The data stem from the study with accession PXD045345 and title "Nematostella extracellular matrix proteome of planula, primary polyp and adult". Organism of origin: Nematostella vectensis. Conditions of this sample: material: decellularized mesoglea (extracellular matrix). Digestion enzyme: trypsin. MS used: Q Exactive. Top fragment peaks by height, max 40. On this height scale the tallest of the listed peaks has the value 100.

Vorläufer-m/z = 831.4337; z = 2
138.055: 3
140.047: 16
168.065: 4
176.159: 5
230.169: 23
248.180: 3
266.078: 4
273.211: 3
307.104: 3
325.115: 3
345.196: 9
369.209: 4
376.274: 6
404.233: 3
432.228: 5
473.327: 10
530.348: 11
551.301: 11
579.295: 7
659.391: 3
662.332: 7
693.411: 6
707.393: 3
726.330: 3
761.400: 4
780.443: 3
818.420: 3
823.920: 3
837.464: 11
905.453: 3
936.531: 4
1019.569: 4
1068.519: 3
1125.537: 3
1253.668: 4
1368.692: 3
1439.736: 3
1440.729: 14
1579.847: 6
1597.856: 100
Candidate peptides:
* (+229.16)-DSFM(+15.99)VGSYGPK(+229.16) (99%)
Chemical formula: C69[13C]8H118N14[15N]2O22S | Mass error: -0.5 ppm | Matched intensity: 44% | Backbone bonds with an ion: 10 of 10 | Protein match: Rho GDP-dissociation inhibitor 3 (NEMVEDRAFT_v1g170702, A7SHH6) | Residues: 143-153 | Species: Nematostella vectensis | Observed mass: 1660.853 Da
Labelled peaks: whole tag 230.169 | b1 345.196 | y1 376.274 | a2 404.233 | b2 432.228 | y2 473.327 | y3 530.348 | a3 551.301 | b3 579.295 | b4-CH4SO 662.332 | y4 693.411 | b4 726.330 | b5-CH4SO 761.400 | y5 780.443 | b6-CH4SO 818.420 | y6 837.464 | b7-CH4SO 905.453 | y7 936.531 | y8-CH4SO 1019.569 | b8-CH4SO 1068.519 | b9-CH4SO 1125.537 | y10-CH4SO 1253.668